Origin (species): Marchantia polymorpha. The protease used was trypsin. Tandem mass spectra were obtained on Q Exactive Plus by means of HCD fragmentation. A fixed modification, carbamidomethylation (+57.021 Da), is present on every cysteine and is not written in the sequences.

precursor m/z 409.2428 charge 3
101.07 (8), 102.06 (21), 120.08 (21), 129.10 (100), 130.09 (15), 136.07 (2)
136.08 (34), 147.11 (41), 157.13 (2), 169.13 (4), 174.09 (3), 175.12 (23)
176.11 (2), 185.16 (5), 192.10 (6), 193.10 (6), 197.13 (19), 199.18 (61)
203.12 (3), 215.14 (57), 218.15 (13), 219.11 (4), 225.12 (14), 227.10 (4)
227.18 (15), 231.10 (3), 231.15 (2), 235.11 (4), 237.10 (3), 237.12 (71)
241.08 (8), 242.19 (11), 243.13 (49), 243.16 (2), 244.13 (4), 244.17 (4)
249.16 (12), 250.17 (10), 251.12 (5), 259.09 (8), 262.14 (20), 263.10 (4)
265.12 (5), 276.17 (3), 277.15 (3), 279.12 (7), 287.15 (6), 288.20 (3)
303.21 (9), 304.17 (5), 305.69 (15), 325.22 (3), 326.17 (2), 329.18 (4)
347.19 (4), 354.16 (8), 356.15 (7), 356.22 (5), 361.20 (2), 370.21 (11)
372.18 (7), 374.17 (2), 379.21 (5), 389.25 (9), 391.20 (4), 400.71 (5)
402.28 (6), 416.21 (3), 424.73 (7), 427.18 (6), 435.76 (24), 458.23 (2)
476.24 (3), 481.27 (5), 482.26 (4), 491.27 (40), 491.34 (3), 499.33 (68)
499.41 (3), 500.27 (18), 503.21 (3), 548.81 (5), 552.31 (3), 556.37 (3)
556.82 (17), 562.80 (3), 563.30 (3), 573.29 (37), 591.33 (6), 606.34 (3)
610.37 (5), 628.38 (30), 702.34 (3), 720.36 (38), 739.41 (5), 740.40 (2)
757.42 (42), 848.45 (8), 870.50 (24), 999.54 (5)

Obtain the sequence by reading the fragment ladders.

The precursor at m/z 409.2428, charge 3+, has a neutral mass of 1224.707 Da.

y ladder as read from the C-terminus, with water plus a proton (19.018) as the base:
y1 175.12: +156.10 = R
y2 303.21: +128.09 = K
y3 402.28: +99.07 = V
y4 499.33: +97.05 = P
y5 628.38: +129.05 = E
y6 757.42: +129.04 = E
y7 870.50: +113.08 = L/I
y8 999.54: +129.04 = E
Remaining mass between the last y ion and MH+: 226.17 = tentatively L/I + L/I

Stepping through the b ions from the N-terminus, beginning from a proton (1.007):
b2 227.18: +226.17 = tentatively L/I + L/I
b3 356.22: +129.04 = E

From these steps alone: (226.17 Da)ELEEPVKR. I and L are not distinguished.

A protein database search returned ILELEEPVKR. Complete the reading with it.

226.17: IL, 226.168 by calculation
Peptide mass: 1224.708 Da (calculated).

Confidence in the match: 99%
Annotated peaks: E immonium = 102.06, y1 = 175.12, a2 = 199.18, b2 = 227.18, y4++ = 250.17, y2 = 303.21, y5-H2O++ = 305.69, int. PVK = 325.22, int. EPV = 326.17, int. ELE-H2O = 354.16, int. EEP = 356.15, b3 = 356.22, y6-H2O++ = 370.21, int. ELE = 372.18, y6++ = 379.21, y3 = 402.28, y7++ = 435.76, y8-H2O++ = 491.27, y4 = 499.33, y8++ = 500.27, y9++ = 556.82, y5-H2O = 610.37, y5 = 628.38, y6-H2O = 739.41, y6-NH3 = 740.40, y6 = 757.42, y7 = 870.50, y8 = 999.54